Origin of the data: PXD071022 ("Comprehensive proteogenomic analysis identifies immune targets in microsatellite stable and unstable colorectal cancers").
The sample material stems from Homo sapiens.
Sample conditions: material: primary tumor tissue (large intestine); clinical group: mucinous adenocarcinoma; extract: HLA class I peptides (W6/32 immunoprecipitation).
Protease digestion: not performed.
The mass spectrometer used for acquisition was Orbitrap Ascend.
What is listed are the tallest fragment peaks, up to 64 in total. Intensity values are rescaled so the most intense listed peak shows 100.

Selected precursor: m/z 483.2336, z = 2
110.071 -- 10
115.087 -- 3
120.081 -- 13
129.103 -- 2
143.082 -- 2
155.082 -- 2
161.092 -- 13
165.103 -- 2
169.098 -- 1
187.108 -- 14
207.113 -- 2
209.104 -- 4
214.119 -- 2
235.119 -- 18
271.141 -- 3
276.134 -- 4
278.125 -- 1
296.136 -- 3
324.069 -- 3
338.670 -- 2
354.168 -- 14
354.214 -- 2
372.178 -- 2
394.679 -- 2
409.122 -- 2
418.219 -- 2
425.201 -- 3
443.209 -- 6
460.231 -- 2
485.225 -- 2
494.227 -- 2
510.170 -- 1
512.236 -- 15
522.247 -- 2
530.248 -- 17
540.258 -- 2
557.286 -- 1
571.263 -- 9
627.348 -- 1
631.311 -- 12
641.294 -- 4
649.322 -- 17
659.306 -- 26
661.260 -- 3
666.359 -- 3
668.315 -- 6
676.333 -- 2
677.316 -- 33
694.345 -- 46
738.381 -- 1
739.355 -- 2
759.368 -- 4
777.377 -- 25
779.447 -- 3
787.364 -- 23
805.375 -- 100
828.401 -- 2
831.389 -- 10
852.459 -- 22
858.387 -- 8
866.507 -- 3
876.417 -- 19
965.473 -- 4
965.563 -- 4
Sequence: HPHASFQAA
Match probability: 99%
Also possible: n/a
Calculated mass: 964.4515 Da | Intensity explained: 66% | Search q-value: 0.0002 | Organism: Homo sapiens | Measured neutral mass: 964.453 Da | Stretches of unproven order: A4-S5
Identified fragments:
110.071 -- 10 immonium H
115.087 -- 3 unassigned
120.081 -- 13 immonium F
129.103 -- 2 unassigned
143.082 -- 2 y2-H2O
155.082 -- 2 unassigned
161.092 -- 13 y2
165.103 -- 2 unassigned
169.098 -- 1 unassigned
187.108 -- 14 unassigned
207.113 -- 2 unassigned
209.104 -- 4 int(HA)
214.119 -- 2 unassigned
235.119 -- 18 b2
271.141 -- 3 y3-H2O
276.134 -- 4 int(FQ)
278.125 -- 1 int(HAS-H2O)
296.136 -- 3 int(HAS)
324.069 -- 3 unassigned
338.670 -- 2 unassigned
354.168 -- 14 b3-H2O
354.214 -- 2 unassigned
372.178 -- 2 b3
394.679 -- 2 b7-NH3²⁺
409.122 -- 2 unassigned
418.219 -- 2 unassigned
425.201 -- 3 b4-H2O
443.209 -- 6 unassigned
460.231 -- 2 unassigned
485.225 -- 2 unassigned
494.227 -- 2 unassigned
510.170 -- 1 unassigned
512.236 -- 15 b5-H2O
522.247 -- 2 unassigned
530.248 -- 17 b5
540.258 -- 2 int(PHASF)
557.286 -- 1 unassigned
571.263 -- 9 unassigned
627.348 -- 1 unassigned
631.311 -- 12 unassigned
641.294 -- 4 unassigned
649.322 -- 17 a6
659.306 -- 26 b6-H2O
661.260 -- 3 unassigned
666.359 -- 3 unassigned
668.315 -- 6 int(PHASFQ)
676.333 -- 2 unassigned
677.316 -- 33 b6
694.345 -- 46 unassigned
738.381 -- 1 unassigned
739.355 -- 2 unassigned
759.368 -- 4 unassigned
777.377 -- 25 a7
779.447 -- 3 unassigned
787.364 -- 23 b7-H2O
805.375 -- 100 b7
828.401 -- 2 y8
831.389 -- 10 unassigned
852.459 -- 22 unassigned
858.387 -- 8 unassigned
866.507 -- 3 unassigned
876.417 -- 19 b8
965.473 -- 4 unassigned
965.563 -- 4 unassigned